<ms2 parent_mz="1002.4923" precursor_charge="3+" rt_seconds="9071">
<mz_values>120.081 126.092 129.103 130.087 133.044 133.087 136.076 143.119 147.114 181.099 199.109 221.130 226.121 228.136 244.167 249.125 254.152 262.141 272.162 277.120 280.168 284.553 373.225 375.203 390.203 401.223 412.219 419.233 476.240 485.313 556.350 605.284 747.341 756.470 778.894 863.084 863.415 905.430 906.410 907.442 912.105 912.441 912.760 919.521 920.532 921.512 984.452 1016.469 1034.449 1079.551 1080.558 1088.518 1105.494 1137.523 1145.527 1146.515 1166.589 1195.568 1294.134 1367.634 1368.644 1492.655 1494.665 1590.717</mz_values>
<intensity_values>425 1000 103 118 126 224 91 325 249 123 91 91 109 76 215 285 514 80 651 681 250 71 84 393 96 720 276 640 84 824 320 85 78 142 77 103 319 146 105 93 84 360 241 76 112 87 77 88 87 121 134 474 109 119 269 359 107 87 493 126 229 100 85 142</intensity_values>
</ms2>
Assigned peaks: 147.114 y1+ +K, 262.141 y2+ +D, 476.240 y4+ +DV, 605.284 y5+ +E, 905.430 y8+ +GDK, 1034.449 y9+ +E, 1105.494 y10+ +A, 1492.655 y13+ +C[Carbamidomethyl]QV, 1088.518 y20++, 1145.527 y21++ +N, 1294.134 y24++ +PTV, 863.084 y24+++, 1367.634 y25++ +F, 912.105 y25+++, 272.162 b2+ +K[Acetyl]T, 419.233 b3+ +F, 1079.551 b20++, 129.103 y1-H2O+, 130.087 y1-NH3+, 1016.469 y9-H2O+, 254.152 b2-H2O+, 401.223 b3-H2O+, 143.119 a1+, 244.167 a2+, 181.099 internal-PT-H2O, 199.109 internal-PT, 221.130 internal-TF-CO, 228.136 internal-QV, 249.125 internal-TF, 412.219 internal-PTVN, 120.081 imm(F), 126.092 imm(K(ac)-NH3), 133.044 imm(C(cam))
Call: K[Acetyl]TFPTVNPSTGEVIC[Carbamidomethyl]QVAEGDKEDVDK (prob. 45%); else [Acetyl]-KTFPTVNPSTGEVIC[Carbamidomethyl]QVAEGDKEDVDK (prob. 40%)
Source protein: Aldehyde dehydrogenase, mitochondrial (ALDH2, P05091) | Location: 52-78 | Species: Homo sapiens

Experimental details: The origin of the sample is Homo sapiens. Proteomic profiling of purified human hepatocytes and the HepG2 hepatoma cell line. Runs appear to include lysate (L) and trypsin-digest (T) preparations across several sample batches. Sample conditions: method: Q Exactive, LC-MS/MS. Enzyme: trypsin. Ion dissociation was performed by HCD.